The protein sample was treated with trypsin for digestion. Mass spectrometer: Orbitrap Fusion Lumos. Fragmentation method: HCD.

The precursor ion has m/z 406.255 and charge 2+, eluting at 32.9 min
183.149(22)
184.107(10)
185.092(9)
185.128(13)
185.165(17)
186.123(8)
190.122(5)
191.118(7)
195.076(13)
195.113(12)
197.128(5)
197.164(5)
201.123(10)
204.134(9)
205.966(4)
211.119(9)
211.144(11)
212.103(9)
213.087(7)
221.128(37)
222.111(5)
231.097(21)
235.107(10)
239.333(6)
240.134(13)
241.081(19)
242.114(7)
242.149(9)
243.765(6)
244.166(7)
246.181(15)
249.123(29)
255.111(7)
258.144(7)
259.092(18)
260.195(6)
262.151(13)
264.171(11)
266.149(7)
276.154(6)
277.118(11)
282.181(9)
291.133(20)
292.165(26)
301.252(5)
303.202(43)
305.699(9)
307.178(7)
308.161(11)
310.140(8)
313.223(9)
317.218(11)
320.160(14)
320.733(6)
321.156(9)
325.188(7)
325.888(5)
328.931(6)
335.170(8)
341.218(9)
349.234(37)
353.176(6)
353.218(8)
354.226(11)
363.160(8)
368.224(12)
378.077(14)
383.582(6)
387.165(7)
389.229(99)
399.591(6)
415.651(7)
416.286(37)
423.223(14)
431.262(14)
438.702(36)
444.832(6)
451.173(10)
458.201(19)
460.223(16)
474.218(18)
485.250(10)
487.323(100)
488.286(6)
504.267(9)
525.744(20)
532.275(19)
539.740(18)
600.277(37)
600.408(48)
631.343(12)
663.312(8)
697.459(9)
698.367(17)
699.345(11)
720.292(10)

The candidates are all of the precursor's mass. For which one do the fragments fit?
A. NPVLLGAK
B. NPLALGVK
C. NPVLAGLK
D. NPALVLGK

B

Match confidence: confident
What each peak is:
184.107,a2
195.076,b2-NH3
212.103,b2
242.149,int(ALG)
244.166,y5^2+
246.181,y2
282.181,int(PLA)
303.202,y3
307.178,b3-H2O
308.161,b3-NH3
325.188,b3
341.218,int(ALGV)
349.234,y7^2+
416.286,y4
487.323,y5
600.408,y6
697.459,y7